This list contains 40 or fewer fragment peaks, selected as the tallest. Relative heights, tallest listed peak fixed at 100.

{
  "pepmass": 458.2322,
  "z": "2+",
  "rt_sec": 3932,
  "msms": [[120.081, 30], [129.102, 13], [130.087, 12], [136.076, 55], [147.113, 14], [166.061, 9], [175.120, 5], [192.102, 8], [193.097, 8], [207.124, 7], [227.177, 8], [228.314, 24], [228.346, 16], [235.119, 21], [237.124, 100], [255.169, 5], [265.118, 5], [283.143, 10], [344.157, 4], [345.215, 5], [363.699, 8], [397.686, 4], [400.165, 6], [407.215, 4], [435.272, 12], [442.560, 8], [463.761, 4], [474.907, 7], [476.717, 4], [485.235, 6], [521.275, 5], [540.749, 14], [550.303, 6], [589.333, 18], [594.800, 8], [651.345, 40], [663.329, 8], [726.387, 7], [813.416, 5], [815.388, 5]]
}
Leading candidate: TYTDLFR (highly likely, 95%)
Modified residues: none
Theoretical neutral mass: 914.4498 Da
Mass error: +0.1 ppm
Intensity explained: 47%
Peaks accounted for:
a2: 237.124
Imm-Y: 136.076
y5: 651.345
Imm-F: 120.081
y3: 435.272
y4: 550.303
y1: 175.120
b2: 265.118

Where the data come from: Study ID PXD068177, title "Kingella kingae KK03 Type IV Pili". Sample from Kingella kingae PYKK081. The sample: strain: KK03; genotype: wild type; material: purified type IV pili; medium: chocolate agar. The sample was digested using trypsin. For these measurements the instrument was Orbitrap Exploris 480.